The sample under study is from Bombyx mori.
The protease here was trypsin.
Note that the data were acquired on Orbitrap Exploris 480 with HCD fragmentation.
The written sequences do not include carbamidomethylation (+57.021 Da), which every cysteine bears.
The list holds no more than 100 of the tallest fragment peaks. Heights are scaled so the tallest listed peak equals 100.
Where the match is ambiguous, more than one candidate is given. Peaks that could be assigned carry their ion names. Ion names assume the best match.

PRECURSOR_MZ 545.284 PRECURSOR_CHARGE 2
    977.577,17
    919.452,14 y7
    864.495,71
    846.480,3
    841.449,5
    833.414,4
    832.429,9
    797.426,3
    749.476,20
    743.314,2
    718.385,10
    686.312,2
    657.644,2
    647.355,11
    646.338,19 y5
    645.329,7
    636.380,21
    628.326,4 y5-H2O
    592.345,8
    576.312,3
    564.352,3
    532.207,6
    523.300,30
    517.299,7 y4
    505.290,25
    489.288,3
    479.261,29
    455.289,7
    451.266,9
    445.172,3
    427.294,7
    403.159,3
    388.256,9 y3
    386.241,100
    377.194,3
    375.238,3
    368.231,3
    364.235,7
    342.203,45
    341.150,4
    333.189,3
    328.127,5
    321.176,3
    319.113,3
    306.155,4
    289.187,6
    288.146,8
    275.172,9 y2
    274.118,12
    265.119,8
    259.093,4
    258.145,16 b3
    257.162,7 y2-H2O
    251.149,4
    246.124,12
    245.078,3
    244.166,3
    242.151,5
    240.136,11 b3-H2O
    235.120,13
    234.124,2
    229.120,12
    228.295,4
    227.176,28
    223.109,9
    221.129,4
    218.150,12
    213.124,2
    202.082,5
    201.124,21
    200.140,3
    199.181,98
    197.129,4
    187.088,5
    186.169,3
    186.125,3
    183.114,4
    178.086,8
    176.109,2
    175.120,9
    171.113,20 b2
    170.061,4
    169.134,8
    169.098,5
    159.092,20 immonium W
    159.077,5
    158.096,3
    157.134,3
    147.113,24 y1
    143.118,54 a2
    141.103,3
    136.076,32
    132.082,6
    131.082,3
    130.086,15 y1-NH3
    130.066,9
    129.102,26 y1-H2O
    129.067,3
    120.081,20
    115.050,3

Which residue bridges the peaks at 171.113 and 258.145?
A residue mass of 87.032, that of serine (S), matches the observed gap of 87.032.

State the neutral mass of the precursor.
First m/z − 1.00728, then × 2: 1088.553 Da.

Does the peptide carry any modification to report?
No.

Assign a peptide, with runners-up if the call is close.
1. GLSWEEIQK - near certain
Probably co-isolated: LLDIIHPAAK/2 at m/z 545.83, with y2 at 218.150, b2 at 227.176, y3 at 289.187, b3 at 342.203, y4 at 386.241, b4 at 455.289, y5 at 523.300, y6 at 636.380, y8 at 864.495, y9 at 977.577